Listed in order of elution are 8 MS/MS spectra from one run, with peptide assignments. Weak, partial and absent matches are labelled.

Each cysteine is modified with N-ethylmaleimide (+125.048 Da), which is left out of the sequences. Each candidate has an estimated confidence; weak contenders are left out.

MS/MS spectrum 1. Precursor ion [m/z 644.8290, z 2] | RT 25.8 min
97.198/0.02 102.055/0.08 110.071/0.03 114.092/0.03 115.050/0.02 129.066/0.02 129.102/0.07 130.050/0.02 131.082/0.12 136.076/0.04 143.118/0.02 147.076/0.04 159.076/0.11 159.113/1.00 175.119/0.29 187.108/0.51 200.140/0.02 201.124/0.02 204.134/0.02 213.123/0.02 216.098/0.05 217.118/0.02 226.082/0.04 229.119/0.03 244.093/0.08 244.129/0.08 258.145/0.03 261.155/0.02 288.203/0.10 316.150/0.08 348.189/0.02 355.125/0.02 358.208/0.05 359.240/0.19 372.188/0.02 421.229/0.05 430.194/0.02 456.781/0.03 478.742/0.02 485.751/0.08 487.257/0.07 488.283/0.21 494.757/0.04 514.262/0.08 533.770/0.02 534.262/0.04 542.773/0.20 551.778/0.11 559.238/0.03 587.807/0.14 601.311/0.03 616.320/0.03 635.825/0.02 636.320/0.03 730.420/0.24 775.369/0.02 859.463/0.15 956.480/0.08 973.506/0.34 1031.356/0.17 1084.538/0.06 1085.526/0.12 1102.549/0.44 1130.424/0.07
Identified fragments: imm. E at 102.055, a2 at 159.113, y1 at 175.119, b2 at 187.108, int VE-CO at 201.124, int EN-CO at 216.098, int EN-H2O at 226.082, int VE at 229.119, int EN at 244.093, y2 at 288.203, b3 at 316.150, y3 at 359.240, int EK[+114.0429] at 372.188, y6-H2O(2+) at 421.229, b4 at 430.194, y7-NH3(2+) at 478.742, y7(2+) at 487.257, y4 at 488.283, y8-H2O(2+) at 542.773, y8(2+) at 551.778, b5 at 559.238, y9(2+) at 601.311, parent-H2O(2+) at 635.825, parent-NH3(2+) at 636.320, y5 at 730.420, y6 at 859.463, y7-NH3 at 956.480, y7 at 973.506, y8-H2O at 1084.538, y8-NH3 at 1085.526, y8 at 1102.549
Potential peptides: {"SVENEK[+114.0429]EAIR": 0.99}
Taxon: Caenorhabditis elegans; Measured neutral mass: 1287.643 Da

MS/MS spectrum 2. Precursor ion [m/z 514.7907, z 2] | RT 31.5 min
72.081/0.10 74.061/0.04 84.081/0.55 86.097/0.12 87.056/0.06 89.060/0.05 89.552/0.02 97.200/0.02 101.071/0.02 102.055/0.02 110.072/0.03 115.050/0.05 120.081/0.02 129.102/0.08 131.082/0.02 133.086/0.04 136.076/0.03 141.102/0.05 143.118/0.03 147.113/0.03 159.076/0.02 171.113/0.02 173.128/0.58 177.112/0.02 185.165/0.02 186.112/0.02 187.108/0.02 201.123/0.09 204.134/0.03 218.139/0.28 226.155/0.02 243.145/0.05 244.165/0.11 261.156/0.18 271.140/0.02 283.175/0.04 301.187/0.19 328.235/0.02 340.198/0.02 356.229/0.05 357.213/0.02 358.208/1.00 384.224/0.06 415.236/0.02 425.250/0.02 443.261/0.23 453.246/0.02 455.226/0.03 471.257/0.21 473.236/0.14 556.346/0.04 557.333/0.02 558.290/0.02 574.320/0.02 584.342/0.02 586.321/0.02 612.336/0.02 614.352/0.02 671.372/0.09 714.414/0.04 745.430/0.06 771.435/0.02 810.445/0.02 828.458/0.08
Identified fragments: imm. V at 72.081, imm. T at 74.061, imm. K-NH3 at 84.081, imm. L/I at 86.097, a1 at 87.056, y1-H2O at 129.102, y1 at 147.113, y2-NH3 at 187.108, y2 at 204.134, b4-H2O at 425.250, b4 at 443.261, y5-H2O at 455.226, y5 at 473.236, b5 at 556.346, y6 at 586.321, y7 at 714.414
Potential peptides: {"NVTKLGPDGK": 0.65}
Measured neutral mass: 1027.567 Da

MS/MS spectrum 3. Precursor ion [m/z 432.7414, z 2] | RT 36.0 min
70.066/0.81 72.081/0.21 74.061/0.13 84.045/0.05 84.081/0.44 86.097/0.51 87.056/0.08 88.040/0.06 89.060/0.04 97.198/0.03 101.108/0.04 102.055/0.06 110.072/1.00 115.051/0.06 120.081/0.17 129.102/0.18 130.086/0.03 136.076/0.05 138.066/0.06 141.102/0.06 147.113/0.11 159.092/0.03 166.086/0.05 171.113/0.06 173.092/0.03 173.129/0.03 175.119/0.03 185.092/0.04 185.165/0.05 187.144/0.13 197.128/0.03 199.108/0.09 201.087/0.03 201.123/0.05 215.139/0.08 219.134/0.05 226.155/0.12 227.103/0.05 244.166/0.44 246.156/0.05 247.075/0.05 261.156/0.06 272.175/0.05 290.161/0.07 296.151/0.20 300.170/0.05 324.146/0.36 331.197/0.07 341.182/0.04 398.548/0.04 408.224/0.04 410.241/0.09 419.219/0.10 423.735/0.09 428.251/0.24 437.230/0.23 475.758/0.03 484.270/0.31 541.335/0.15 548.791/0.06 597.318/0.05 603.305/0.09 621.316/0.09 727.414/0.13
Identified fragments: imm. P at 70.066, imm. K-NH3 at 84.081, imm. L/I at 86.097, imm. K at 101.108, imm. H at 110.072, y1-H2O at 129.102, y1-NH3 at 130.086, y1 at 147.113, imm. W at 159.092, int PS at 185.092, y2-H2O at 226.155, y2 at 244.166, int WI-CO at 272.175, a2 at 296.151, int WI at 300.170, b2 at 324.146, y3 at 331.197, y4-H2O at 410.241, b3-H2O at 419.219, parent-H2O(2+) at 423.735, y4 at 428.251, b3 at 437.230, y5 at 541.335, b5-H2O at 603.305, b5 at 621.316, y6 at 727.414
Potential peptides: {"HWIPSPK": 0.99}
Taxon: Caenorhabditis elegans; Measured neutral mass: 863.468 Da

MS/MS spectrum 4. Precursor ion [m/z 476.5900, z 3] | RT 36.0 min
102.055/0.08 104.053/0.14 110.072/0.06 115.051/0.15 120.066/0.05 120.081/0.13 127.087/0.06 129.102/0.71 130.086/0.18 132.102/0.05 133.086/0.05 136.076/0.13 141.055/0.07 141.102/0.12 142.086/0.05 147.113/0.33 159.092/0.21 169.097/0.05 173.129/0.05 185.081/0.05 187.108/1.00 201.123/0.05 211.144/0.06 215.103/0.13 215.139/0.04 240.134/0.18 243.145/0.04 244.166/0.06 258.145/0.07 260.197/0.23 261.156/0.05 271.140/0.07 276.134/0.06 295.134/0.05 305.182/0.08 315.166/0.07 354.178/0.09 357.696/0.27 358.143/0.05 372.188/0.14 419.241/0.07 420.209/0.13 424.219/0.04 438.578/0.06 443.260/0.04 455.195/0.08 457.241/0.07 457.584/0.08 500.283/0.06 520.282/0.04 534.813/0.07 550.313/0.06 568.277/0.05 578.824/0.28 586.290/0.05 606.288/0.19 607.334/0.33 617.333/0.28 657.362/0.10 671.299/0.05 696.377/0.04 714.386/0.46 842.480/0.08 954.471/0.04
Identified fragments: imm. E at 102.055, imm. M at 104.053, y1-H2O at 129.102, y1-NH3 at 130.086, y1 at 147.113, a2 at 187.108, b2 at 215.103, int EK-H2O at 240.134, int EK at 258.145, y2 at 260.197, int K[+114.0429]E-H2O at 354.178, b5(2+) at 357.696, int PME at 358.143, int K[+114.0429]E at 372.188, int PPME at 455.195, b3 at 457.241, int K[+114.0429]EK at 500.283, y4 at 520.282, b4-H2O at 568.277, y9(2+) at 607.334, y5 at 617.333, parent(2+) at 714.386, y7 at 842.480
Potential peptides: {"DVK[+114.0429]EKPPMELK": 0.98}
Taxon: Caenorhabditis elegans; Measured neutral mass: 1426.748 Da

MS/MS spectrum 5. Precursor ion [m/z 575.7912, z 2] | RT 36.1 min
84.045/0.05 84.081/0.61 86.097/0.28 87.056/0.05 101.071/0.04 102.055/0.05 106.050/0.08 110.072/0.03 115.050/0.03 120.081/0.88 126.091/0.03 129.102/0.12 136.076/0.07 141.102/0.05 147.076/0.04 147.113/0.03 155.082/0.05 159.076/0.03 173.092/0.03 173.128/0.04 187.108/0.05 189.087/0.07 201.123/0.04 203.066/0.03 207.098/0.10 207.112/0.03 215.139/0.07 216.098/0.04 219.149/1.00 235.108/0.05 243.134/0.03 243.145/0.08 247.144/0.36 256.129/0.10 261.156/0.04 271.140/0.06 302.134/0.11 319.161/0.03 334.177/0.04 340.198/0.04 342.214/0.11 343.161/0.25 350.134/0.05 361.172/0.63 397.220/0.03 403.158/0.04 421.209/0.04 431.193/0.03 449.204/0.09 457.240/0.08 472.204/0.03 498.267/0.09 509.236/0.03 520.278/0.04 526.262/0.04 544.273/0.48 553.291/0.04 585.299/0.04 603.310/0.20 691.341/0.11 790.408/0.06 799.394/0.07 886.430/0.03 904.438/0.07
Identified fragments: y1 at 106.050, imm. F at 120.081, int PG at 155.082, int GT at 159.076, y2-H2O at 189.087, int SD at 203.066, y2 at 207.098, int FS-CO at 207.112, a2 at 219.149, int FS at 235.108, b2 at 247.144, int PGT at 256.129, int SDV at 302.134, b3 at 334.177, int K[+114.0429]P at 340.198, int VK[+114.0429] at 342.214, y4-H2O at 343.161, int FSD at 350.134, y4 at 361.172, int K[+114.0429]PG at 397.220, a4 at 421.209, b4-H2O at 431.193, b4 at 449.204, int DVK[+114.0429] at 457.240, int K[+114.0429]PGT at 498.267, y9(2+) at 526.262, int SDVK[+114.0429] at 544.273, y5-H2O at 585.299, y5 at 603.310, b6 at 790.408, y7-H2O at 799.394, y8-H2O at 886.430, y8 at 904.438
Potential peptides: {"VFSDVK[+114.0429]PGTS": 0.99}
Taxon: Caenorhabditis elegans; Measured neutral mass: 1149.568 Da

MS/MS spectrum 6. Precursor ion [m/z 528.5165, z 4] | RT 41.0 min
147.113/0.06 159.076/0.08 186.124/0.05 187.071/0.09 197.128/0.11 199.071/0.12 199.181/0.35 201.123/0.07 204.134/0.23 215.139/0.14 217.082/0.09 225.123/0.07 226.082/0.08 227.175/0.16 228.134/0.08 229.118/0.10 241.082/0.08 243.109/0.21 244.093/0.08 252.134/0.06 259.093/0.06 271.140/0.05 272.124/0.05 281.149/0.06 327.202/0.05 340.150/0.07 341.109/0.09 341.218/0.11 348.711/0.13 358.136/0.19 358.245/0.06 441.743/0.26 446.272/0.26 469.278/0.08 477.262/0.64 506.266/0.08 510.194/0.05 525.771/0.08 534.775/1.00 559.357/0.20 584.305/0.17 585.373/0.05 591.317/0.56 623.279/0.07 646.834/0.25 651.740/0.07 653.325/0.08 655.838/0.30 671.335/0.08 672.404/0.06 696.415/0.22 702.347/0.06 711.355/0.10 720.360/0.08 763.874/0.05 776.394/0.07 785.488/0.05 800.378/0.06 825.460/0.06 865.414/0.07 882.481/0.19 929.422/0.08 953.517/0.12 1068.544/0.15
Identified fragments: y1 at 147.113, int DA-CO at 159.076, y2-H2O at 186.124, int DA at 187.071, int SE-H2O at 199.071, a2 at 199.181, int LD-CO at 201.123, y2 at 204.134, int SE at 217.082, b2 at 227.175, int IN at 228.134, int LD at 229.118, int EE-H2O at 241.082, int NQ at 243.109, int QD at 244.093, int EE at 259.093, b3 at 341.218, y5(2+) at 348.711, int NQD at 358.136, y7(2+) at 441.743, y3 at 446.272, b4 at 469.278, y8(2+) at 477.262, y9-H2O(2+) at 525.771, y9(2+) at 534.775, y4 at 559.357, b5 at 584.305, y10(2+) at 591.317, y11-H2O(2+) at 646.834, b6-H2O at 653.325, y11(2+) at 655.838, b6 at 671.335, y5 at 696.415, y12-H2O(2+) at 711.355, y12(2+) at 720.360, y13(2+) at 763.874, b7 at 800.378, y6 at 825.460, y7 at 882.481, b8 at 929.422, y8 at 953.517, y9 at 1068.544
Potential peptides: {"LINQDSEELDAGEHLK[+114.0429]GK at M+1": 0.99}
Taxon: Caenorhabditis elegans; Measured neutral mass: 2110.037 Da (M+1 peak)

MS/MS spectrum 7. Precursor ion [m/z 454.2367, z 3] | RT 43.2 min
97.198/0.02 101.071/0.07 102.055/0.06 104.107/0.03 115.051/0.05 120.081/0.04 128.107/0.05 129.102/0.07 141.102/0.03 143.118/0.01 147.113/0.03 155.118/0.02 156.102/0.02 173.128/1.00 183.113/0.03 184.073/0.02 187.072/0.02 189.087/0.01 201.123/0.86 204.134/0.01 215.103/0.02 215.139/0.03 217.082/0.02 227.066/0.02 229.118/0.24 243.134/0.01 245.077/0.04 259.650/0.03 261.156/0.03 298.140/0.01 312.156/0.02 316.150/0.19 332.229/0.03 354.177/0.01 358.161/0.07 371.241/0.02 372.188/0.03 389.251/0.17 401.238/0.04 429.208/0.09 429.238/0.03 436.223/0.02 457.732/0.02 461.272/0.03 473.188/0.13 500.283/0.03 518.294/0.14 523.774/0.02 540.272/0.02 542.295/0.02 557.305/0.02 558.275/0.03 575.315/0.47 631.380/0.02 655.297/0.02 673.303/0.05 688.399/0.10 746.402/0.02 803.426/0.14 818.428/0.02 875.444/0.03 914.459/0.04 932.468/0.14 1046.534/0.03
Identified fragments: imm. E at 102.055, y1-H2O at 129.102, y1 at 147.113, a2 at 173.128, b2-H2O at 183.113, int GE at 187.072, b2 at 201.123, int VD at 215.103, int IE-CO at 215.139, int ED-CO at 217.082, int ED-H2O at 227.066, int DI at 229.118, int IE at 243.134, int ED at 245.077, y3(2+) at 259.650, b3-H2O at 298.140, b3 at 316.150, int EK[+114.0429]-H2O at 354.177, int DIE at 358.161, y2-H2O at 371.241, int EK[+114.0429] at 372.188, y2 at 389.251, a4 at 401.238, int GEK[+114.0429] at 429.208, b4 at 429.238, y7-H2O(2+) at 457.732, int DIED at 473.188, y3-H2O at 500.283, y3 at 518.294, int IGEK[+114.0429] at 542.295, y4-H2O at 557.305, b5 at 558.275, y4 at 575.315, b6-H2O at 655.297, b6 at 673.303, y5 at 688.399, y6 at 803.426, y7-H2O at 914.459, y7 at 932.468
Potential peptides: {"TVDIEDIGEK[+114.0429]K": 0.99}
Measured neutral mass: 1359.688 Da

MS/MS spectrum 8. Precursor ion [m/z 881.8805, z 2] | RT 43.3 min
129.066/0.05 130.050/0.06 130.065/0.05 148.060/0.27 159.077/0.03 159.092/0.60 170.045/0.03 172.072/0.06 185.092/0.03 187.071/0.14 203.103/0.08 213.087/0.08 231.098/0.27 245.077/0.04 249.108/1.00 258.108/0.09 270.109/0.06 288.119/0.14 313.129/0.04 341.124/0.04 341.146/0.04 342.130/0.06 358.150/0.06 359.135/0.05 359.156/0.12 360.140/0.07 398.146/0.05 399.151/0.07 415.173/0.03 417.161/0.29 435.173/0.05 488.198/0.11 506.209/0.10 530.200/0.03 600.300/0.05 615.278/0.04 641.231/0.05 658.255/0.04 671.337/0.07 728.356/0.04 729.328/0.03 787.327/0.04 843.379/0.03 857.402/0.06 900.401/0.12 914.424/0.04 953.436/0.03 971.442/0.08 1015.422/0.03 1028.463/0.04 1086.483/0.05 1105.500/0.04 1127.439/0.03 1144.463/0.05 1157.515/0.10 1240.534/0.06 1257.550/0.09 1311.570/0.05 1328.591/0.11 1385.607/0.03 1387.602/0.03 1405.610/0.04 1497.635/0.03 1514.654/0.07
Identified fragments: int AG at 129.066, y1-H2O at 130.050, y1 at 148.060, int GE-CO at 159.077, imm. W at 159.092, b2 at 172.072, int GE at 187.071, y2-H2O at 231.098, int DE at 245.077, y2 at 249.108, int AGE at 258.108, int GET-H2O at 270.109, int GET at 288.119, b3-NH3 at 341.124, b3 at 358.150, int WGD at 359.135, int AGET at 359.156, y3-H2O at 360.140, b4-NH3 at 398.146, b4 at 415.173, y4-H2O at 417.161, y4 at 435.173, y5-H2O at 488.198, y5 at 506.209, b5 at 530.200, int K[+114.0429]DEL at 600.300, int QK[+114.0429]DE at 615.278, b6-NH3 at 641.231, b6 at 658.255, b7 at 900.401, b8 at 1015.422, y9 at 1105.500, b9-NH3 at 1127.439, b9 at 1144.463, b10-NH3 at 1240.534, b10 at 1257.550, b11-NH3 at 1311.570, b11 at 1328.591, b12 at 1385.607, y12-H2O at 1387.602, y12 at 1405.610, b13-NH3 at 1497.635, b13 at 1514.654
Potential peptides: {"GNWGDQK[+114.0429]DELAGETE": 0.99}
Taxon: Caenorhabditis elegans; Measured neutral mass: 1761.746 Da

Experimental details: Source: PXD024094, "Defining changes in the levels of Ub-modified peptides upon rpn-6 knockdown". The specimen is from Caenorhabditis elegans. Study of how proteasome loss changes ubiquitinated peptides in young adult Caenorhabditis elegans. Day-5 adult worms were fed control vector RNAi or rpn-6 RNAi, and diGly-modified peptides were enriched and quantified label-free. Worms lysed in urea, trypsin digested, diGly (K-ε-GG) antibody enrichment of Ub-peptides, C18 StageTip cleanup, label-free LC-MS/MS on Q Exactive Plus. Proteins were digested with trypsin. Acquired with HCD fragmentation.